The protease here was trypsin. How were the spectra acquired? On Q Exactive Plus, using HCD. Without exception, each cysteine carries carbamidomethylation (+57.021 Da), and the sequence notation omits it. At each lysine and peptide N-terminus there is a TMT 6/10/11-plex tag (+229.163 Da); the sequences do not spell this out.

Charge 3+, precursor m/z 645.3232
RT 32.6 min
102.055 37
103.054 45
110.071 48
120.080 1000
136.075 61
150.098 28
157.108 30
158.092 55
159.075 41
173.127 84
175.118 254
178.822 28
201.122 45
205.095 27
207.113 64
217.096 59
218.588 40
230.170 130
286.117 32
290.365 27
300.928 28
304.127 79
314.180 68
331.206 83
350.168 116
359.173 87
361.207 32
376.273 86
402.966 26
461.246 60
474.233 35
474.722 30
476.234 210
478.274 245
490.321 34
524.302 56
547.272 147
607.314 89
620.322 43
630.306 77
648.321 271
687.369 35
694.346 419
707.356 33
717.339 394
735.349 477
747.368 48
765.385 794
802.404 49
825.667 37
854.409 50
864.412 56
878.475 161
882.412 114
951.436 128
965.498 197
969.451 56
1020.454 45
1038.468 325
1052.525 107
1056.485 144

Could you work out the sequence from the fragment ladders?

For precursor m/z 645.3232 and charge 3+: neutral mass 1932.948 Da.

Start at 19.018 (water plus a proton) and follow the y series from the C-terminus:
y1 175.118: +156.100 = R
y 331.206: +156.088 = a gap that could be R, or G + V
y 478.274: +147.068 = F
y 607.314: +129.040 = E
y 694.346: +87.032 = S
y 765.385: +71.039 = A
y 878.475: +113.090 = L/I
y 965.498: +87.023 = S
y 1052.525: +87.027 = S
From the last y ion to the intact peptide (MH+): 881.43 = residues not identified by this step

b series | from N-terminus | start H+ (1.007):
b1 361.207: +360.200 = M with the terminal +229.16
b2 476.234: +115.027 = D
b3 547.272: +71.038 = A
b4 648.321: +101.049 = T
b5 735.349: +87.028 = S
b6 882.412: +147.063 = F
b7 969.451: +87.039 = S
b8 1056.485: +87.034 = S

Partial sequence: MDATSFSSLASEF(156.088 Da)R. Leu and Ile weigh the same, so both are written L.

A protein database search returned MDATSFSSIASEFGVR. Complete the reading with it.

156.088: GV, 156.090 by calculation
Total: 1932.945 Da calculated, 1932.948 Da from the precursor.

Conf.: confident
Ion assignments: 175.118 y1, 331.206 y3, 478.274 y4, 607.314 y5, 694.346 y6, 765.385 y7, 878.475 y8, 965.498 y9, 1052.525 y10, 361.207 b1, 476.234 b2, 547.272 b3, 648.321 b4, 735.349 b5, 882.412 b6, 969.451 b7, 1056.485 b8, 157.108 y1-H2O, 158.092 y1-NH3, 314.180 y3-NH3, 461.246 y4-NH3, 747.368 y7-H2O, 630.306 b4-H2O, 717.339 b5-H2O, 864.412 b6-H2O, 951.436 b7-H2O, 1038.468 b8-H2O, 620.322 a4, 707.356 a5, 159.075 internal-AS, 173.127 internal-SI-CO, 201.122 internal-SI, 205.095 internal-FG, 102.055 E immonium, 120.080 F immonium, 230.170 intact tag